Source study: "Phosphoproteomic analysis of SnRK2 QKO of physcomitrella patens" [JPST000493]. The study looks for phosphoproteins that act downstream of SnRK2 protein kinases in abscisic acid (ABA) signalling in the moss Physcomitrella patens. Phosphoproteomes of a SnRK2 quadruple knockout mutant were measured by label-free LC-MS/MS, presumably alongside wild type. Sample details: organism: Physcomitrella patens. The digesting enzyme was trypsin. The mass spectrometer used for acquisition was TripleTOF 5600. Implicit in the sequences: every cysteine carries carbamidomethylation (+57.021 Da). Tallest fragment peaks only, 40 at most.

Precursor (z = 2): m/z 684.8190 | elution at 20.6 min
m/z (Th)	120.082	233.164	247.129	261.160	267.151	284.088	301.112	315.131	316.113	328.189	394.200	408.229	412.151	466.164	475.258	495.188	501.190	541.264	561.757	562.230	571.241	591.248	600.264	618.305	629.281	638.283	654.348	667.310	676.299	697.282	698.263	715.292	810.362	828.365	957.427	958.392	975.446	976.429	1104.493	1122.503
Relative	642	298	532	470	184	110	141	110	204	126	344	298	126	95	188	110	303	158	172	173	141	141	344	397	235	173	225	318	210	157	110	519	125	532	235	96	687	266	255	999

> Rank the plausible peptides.
DAEGQDVLFFID 99%

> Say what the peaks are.
- imm(F), 120.08
- int LF-CO, 233.16
- y2, 247.13
- int LF, 261.16
- int GQD, 301.11
- int EGQ, 315.13
- b3, 316.11
- y3, 394.20
- int LFF, 408.23
- b5, 501.19
- y4, 541.26
- y5, 654.35
- prec-NH3^2, 676.30
- b7-H2O, 697.28
- b7-NH3, 698.26
- b7, 715.29
- b8-H2O, 810.36
- b8, 828.37
- b9-H2O, 957.43
- b9, 975.45
- b10-H2O, 1104.49
- b10, 1122.50

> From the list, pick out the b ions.
b3, b5, b7, b8, b9 and b10.

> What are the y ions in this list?
y2, y3, y4 and y5.

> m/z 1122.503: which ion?
The ion observed at m/z 1122.503 is b10. It represents the first 10 residues (DAEGQDVLFF), charge 1+.

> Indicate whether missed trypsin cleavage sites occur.
Zero missed sites.